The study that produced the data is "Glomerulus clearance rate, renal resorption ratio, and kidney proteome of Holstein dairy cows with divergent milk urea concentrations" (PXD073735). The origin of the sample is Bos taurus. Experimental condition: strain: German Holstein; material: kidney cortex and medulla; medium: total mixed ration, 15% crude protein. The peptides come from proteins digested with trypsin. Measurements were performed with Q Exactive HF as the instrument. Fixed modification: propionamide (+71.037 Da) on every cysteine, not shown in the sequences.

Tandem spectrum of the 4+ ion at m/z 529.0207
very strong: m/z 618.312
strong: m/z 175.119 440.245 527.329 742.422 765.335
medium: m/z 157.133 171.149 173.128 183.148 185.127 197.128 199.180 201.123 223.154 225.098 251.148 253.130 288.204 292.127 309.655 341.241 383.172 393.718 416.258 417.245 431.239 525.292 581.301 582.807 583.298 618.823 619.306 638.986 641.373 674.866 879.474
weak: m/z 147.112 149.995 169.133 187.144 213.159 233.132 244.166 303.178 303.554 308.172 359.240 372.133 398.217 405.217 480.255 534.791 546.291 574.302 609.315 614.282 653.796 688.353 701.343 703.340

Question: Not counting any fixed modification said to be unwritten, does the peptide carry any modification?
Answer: Yes - oxidation on M6.

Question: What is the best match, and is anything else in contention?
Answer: HIFYGM(ox)IADGIHTNPAALR 0.99

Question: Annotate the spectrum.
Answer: 157.133 internal IA-CO, 175.119 y1, 185.127 internal IA, 223.154 a2, 251.148 b2, 288.204 y2, 308.172 internal GIH, 309.655 b5 2+, 359.240 y3, 383.172 b6 2+, 398.217 b3, 431.239 y8-H2O 2+, 440.245 y8 2+, 525.292 y10 2+, 527.329 y5, 574.302 y11-NH3 2+, 582.807 y11 2+, 609.315 y12-H2O 2+, 618.312 b5, 641.373 y6, 674.866 y13 2+, 701.343 b6-CH4SO, 742.422 y7, 765.335 b6, 879.474 y8